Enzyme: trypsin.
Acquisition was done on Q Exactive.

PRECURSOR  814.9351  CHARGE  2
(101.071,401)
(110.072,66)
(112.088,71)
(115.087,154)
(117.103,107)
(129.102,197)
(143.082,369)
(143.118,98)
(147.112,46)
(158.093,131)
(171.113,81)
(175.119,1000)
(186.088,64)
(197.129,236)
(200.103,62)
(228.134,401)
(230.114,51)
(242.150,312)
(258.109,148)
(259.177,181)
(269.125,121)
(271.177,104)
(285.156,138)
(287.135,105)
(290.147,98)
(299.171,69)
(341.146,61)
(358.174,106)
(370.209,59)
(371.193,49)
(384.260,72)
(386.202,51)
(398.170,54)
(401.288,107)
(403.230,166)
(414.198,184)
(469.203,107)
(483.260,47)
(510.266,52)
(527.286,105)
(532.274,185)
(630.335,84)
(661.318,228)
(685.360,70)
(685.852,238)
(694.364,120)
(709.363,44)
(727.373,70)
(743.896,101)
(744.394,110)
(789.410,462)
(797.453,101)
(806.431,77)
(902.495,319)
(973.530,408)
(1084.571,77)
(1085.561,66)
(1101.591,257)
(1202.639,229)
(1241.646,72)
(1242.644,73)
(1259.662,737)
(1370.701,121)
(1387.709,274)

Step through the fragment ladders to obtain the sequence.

Precursor neutral mass is 1627.856 Da (m/z 814.9351, charge state 2+).

y ladder, starting at 19.018 for water plus a proton, read from the C-terminus:
y1 175.119: +156.101 = R
y2 290.147: +115.028 = D
y3 403.230: +113.083 = L/I
y4 532.274: +129.044 = E
y5 661.318: +129.044 = E
y6 789.410: +128.092 = K
y7 902.495: +113.085 = L/I
y8 973.530: +71.035 = A
y9 1101.591: +128.061 = Q
y10 1202.639: +101.048 = T
y11 1259.662: +57.023 = G
y12 1387.709: +128.047 = Q
How far from the last y ion to MH+? 241.15 = a gap that could be L/I + Q

b series, N-terminal end first, starting from the mass of a proton (1.007):
b2 143.082: +142.075 = a mass that would fit A + A
b3 242.150: +99.068 = V
b4 370.209: +128.059 = Q
b(n) 727.373: +357.164 = a gap, not read here

The steps fix [142.075 Da]VQGTQALKEELDR, where a mass stands for residues that they leave open. Mass does not tell L from I, so L stands for either.

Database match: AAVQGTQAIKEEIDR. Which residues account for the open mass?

The gap of 142.075 is AA, calculated 142.074.
Peptide mass: 1627.853 Da (calculated).

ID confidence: 99%
Fragment matches:
175.119: y1 +R
290.147: y2 +D
403.230: y3 +I
532.274: y4 +E
661.318: y5 +E
789.410: y6 +K
902.495: y7 +I
973.530: y8 +A
1101.591: y9 +Q
1202.639: y10 +T
1259.662: y11 +G
630.335: y11 2+
1387.709: y12 +Q
694.364: y12 2+
743.896: y13 2+ +V
143.082: b2 +AA
242.150: b3 +V
370.209: b4 +Q
727.373: b8
158.093: y1-NH3
386.202: y3-NH3
1084.571: y9-NH3
1241.646: y11-H2O
1242.644: y11-NH3
1370.701: y12-NH3
685.360: y12-H2O 2+
685.852: y12-NH3 2+
510.266: b6-H2O
709.363: b8-H2O
115.087: a2
143.118: internal-AV-CO
171.113: internal-AV
186.088: internal-QG
200.103: internal-QA
228.134: internal-VQ
230.114: internal-TQ
269.125: internal-QGT-H2O
285.156: internal-VQG
287.135: internal-QGT
299.171: internal-AVQ
358.174: internal-GTQA
101.071: immonium Q
112.088: immonium R-NH3
744.394: y13 2+ M+1